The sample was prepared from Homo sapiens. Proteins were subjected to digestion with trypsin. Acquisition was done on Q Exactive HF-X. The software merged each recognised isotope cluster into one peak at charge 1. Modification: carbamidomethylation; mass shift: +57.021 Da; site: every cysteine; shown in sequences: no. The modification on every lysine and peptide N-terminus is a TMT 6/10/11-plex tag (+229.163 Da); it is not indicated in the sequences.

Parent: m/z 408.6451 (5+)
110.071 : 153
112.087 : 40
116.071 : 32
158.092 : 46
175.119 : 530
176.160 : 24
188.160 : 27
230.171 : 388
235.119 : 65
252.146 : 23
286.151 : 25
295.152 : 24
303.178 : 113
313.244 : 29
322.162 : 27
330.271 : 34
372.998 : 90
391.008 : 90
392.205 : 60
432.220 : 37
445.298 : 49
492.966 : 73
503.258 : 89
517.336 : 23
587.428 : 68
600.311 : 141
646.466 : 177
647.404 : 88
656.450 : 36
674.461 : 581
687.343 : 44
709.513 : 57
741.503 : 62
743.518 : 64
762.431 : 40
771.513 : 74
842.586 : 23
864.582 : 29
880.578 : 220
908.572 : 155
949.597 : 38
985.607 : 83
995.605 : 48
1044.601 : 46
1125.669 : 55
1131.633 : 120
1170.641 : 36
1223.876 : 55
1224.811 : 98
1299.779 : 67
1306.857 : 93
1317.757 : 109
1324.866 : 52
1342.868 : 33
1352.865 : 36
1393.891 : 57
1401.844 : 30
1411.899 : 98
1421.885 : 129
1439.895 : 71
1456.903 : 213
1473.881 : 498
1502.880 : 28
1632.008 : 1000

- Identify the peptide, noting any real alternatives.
  KSPHSKSPAEQR, firm, 99%

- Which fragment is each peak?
  110.07	imm. H
112.09	imm. R-NH3
158.09	y1-NH3
175.12	y1
230.17	whole tag
286.15	y2-NH3
303.18	y2
432.22	y3
503.26	y4
587.43	b1
600.31	y5
646.47	a2
656.45	b2-H2O
674.46	b2
687.34	y6
743.52	a3
771.51	b3
880.58	a4
908.57	b4
995.61	b5
1044.60	y7
1131.63	y8
1324.87	a6
1352.87	b6
1411.90	a7
1421.89	b7-H2O
1439.90	b7

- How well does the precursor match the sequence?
  Referenced to the computed m/z of 408.6451, the error is 0.0 ppm.

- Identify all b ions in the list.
  b1, b2, b3, b4, b5, b6 and b7.

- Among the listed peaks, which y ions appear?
  y1, y2, y3, y4, y5, y6, y7 and y8.

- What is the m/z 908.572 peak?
  The ion b4 accounts for m/z 908.572: the first 4 residues (KSPH), charge 1+.